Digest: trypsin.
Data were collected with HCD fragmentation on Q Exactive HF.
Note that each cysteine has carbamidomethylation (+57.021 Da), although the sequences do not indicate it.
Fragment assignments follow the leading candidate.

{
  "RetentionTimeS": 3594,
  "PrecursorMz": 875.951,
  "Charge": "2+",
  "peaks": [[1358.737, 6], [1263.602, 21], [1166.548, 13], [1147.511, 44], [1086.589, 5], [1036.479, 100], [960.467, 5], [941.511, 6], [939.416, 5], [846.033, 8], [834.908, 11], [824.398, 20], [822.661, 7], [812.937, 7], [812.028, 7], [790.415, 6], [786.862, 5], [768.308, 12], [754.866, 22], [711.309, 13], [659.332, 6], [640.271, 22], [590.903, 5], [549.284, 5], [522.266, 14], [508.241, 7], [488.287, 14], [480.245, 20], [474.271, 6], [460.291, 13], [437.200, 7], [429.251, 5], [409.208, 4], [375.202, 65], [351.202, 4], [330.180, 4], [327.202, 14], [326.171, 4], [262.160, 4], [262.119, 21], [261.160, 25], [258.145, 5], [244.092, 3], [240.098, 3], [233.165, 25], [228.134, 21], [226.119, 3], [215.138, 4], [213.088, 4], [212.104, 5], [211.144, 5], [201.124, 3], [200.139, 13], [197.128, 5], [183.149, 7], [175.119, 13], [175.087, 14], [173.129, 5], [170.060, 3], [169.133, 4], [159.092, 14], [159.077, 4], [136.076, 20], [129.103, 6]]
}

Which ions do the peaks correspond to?
y4 480.245 | y5 640.271 | y6 711.309 | y7 824.398 | y8 939.416 | y9 1036.479 | y11 1263.602 | b2 261.160 | b3 375.202 | b4 488.287 | y1-H2O 129.103 | y2-H2O 258.145 | y10-NH3 1147.511 | a2 233.165 | a4 460.291 | internal NL-CO 200.139 | internal PD 213.088 | internal QP 226.119 | internal NL 228.134 | internal FN 262.119 | internal PDL 326.171 | internal NLV 327.202 | internal FNLV 474.271

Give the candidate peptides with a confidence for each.
#1 LFNLVQPDLACFGEK, secure

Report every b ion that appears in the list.
b2, b3 and b4.